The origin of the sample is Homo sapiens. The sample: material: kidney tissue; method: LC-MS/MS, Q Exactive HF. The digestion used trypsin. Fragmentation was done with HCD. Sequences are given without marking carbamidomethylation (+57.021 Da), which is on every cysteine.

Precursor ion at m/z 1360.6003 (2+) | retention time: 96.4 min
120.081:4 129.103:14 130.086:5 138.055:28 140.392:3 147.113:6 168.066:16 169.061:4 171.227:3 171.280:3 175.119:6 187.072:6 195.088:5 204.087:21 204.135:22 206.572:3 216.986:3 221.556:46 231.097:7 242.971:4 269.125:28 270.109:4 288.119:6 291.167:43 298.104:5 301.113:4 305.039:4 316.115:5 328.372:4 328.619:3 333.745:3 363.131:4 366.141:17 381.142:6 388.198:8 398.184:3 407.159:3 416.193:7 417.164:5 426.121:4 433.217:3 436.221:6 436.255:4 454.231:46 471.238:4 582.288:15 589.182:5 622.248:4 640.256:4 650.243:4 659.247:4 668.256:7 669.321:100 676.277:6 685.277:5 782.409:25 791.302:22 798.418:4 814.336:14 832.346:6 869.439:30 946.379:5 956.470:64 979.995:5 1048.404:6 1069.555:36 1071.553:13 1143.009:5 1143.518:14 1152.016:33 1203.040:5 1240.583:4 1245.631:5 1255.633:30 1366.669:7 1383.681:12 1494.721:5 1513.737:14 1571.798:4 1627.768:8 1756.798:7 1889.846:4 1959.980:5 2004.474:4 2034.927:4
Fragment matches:
| m/z | ion |
|---|---|
| 147.11 | y(1)+ |
| 204.14 | y(2)+ |
| 291.17 | y(3)+ |
| 454.23 | y(4)+ |
| 582.29 | y(5)+ |
| 669.32 | y(6)+ |
| 782.41 | y(7)+ |
| 869.44 | y(8)+ |
| 956.47 | y(9)+ |
| 1069.56 | y(10)+ |
| 1255.63 | y(11)+ |
| 1383.68 | y(12)+ |
| 1627.77 | y(14)+ |
| 1756.80 | y(15)+ |
| 2034.93 | y(17)+ |
| 1152.02 | y(20)++ |
| 187.07 | b(2)+ |
| 316.12 | b(3)+ |
| 417.16 | b(4)+ |
| 685.28 | b(7)+ |
| 832.35 | b(8)+ |
| 129.10 | y(1)-H2O+ |
| 130.09 | y(1)-NH3+ |
| 436.22 | y(4)-H2O+ |
| 1366.67 | y(12)-NH3+ |
| 1494.72 | y(13)-H2O+ |
| 1143.01 | y(20)-H2O++ |
| 1143.52 | y(20)-NH3++ |
| 169.06 | b(2)-H2O+ |
| 298.10 | b(3)-H2O+ |
| 668.26 | b(7)-NH3+ |
| 814.34 | b(8)-H2O+ |
| 288.12 | a(3)+ |
| 231.10 | int. ET |
| 269.13 | int. PGN |
| 416.19 | int. PGNF |
| 676.28 | int. PGNFME |
| 120.08 | Imm-F |
Top hit: EGETPGNFMEDEQWLSSISQYSGK at M+1
Confidence in the match: 90%
PTMs: none | Formula: C117H171N29O44S | Calculated monoisotopic mass: 2718.1755 Da | Share of listed intensity explained: 66% | Protein match: Testican-2 (SPOCK2, Q92563) | Protein positions: 31-54 | Order not shown by the fragments: E1-G2, P5-N7, D11-E12